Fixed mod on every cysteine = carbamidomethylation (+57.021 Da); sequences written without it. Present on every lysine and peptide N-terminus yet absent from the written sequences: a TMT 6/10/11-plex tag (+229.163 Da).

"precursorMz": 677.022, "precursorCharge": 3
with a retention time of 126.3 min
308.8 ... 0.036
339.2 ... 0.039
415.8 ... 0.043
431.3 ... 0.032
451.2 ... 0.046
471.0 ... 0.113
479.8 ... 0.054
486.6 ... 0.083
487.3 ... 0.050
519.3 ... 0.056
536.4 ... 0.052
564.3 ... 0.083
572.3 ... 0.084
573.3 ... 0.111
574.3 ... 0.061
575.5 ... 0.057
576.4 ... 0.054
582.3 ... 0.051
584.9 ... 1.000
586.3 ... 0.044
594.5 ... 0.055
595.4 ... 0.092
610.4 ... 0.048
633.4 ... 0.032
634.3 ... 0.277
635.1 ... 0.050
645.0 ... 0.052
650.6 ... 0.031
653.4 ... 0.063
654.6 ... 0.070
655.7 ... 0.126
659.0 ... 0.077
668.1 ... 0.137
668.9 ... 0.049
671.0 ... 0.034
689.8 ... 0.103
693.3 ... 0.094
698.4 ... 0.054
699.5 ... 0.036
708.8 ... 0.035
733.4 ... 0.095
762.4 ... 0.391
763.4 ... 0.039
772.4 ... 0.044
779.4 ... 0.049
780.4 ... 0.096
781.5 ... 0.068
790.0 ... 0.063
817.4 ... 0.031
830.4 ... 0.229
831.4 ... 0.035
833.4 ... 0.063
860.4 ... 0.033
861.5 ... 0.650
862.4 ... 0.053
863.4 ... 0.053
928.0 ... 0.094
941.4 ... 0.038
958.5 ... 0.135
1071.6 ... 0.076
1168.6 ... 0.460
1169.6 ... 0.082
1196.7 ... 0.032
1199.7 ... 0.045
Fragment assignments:
* 451.2 = y3
* 564.3 = y4
* 693.3 = y5
* 830.4 = y6
* 1168.6 = y9
* 584.9 = y9^2
* 698.4 = y11^2
* 519.3 = b3
* 762.4 = b5
* 861.5 = b6
* 1199.7 = b9
* 733.4 = b11^2
* 790.0 = b12^2
* 863.4 = b13^2
* 928.0 = b14^2
* 471.0 = b7-18^2 or y7-18^2
* 634.3 = b4 or y10^2
* 958.5 = y7 or b7
* 763.4 = b5 isotope
* 831.4 = y6 isotope
* 862.4 = b6 isotope
* 1169.6 = y9 isotope
Proposed peptide: TSTDQVPIQHELFER - 0.99
PTMs: only the fixed ones
Chemical formula: C86[13C]4H142N23[15N]O29
Calculated mass: 2028.0479 Da
Matched intensity: 63%
Bond coverage: 10 of 14
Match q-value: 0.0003
Source protein: DNA polymerase delta interacting protein 2 (Poldip2, A0A8I6A984)
Observed mass: 2028.044 Da

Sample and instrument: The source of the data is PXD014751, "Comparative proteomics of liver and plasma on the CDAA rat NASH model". Derived from Rattus norvegicus. Sample details: strain: Han Wistar (RjHan:WI); time: 12 weeks on diet; diet: CDAA and CSAA animals mixed in one TMT plex. Protein digestion was performed with trypsin. Recorded with CID fragmentation (instrument: Orbitrap Fusion Lumos). Expect fragment mass errors of up to 0.5 m/z.